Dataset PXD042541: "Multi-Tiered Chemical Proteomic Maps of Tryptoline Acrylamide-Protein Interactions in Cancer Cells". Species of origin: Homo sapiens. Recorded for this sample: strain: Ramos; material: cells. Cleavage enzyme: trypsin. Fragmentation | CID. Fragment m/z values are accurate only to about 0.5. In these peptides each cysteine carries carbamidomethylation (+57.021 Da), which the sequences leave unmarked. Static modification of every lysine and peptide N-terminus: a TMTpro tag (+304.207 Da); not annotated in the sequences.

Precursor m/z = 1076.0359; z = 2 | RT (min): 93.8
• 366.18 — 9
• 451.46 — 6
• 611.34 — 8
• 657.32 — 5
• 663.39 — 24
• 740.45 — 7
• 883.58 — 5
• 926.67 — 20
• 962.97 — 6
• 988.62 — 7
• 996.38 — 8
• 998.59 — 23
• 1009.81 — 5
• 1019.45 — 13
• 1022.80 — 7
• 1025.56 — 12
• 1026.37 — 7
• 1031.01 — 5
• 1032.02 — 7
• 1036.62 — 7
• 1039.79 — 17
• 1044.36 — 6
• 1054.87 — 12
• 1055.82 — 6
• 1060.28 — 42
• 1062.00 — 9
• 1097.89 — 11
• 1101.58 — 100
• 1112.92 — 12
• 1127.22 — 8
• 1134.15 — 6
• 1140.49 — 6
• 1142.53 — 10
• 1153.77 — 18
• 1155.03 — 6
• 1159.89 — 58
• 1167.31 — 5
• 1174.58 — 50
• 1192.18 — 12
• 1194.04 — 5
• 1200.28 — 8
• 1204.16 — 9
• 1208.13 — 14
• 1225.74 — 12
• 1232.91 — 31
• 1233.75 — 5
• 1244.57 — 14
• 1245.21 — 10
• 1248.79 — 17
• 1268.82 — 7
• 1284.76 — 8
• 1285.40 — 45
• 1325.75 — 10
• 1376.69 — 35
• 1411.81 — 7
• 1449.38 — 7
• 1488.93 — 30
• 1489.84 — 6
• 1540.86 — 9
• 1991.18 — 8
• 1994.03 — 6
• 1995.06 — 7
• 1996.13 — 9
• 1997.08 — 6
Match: GWDGYDVQWECK (confidence 0.99)
Mods: only the fixed ones
Bond coverage: 8 of 11
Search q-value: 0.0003
Protein match: Store-operated calcium entry-associated regulatory factor (SARAF, Q96BY9)
Species: Homo sapiens
Observed mass: 2150.057 Da
Annotated peaks: 451.46 -> y1; 611.34 -> y2; 663.39 -> b3; 740.45 -> y3; 883.58 -> b5; 926.67 -> y4; 998.59 -> b6; 1036.62 -> y5-H2O; 1054.87 -> y5; 1055.82 -> y5 iso1; 1153.77 -> y6; 1225.74 -> b8; 1268.82 -> y7; 1411.81 -> b9; 1488.93 -> y9; 1489.84 -> y9 iso1; 1540.86 -> b10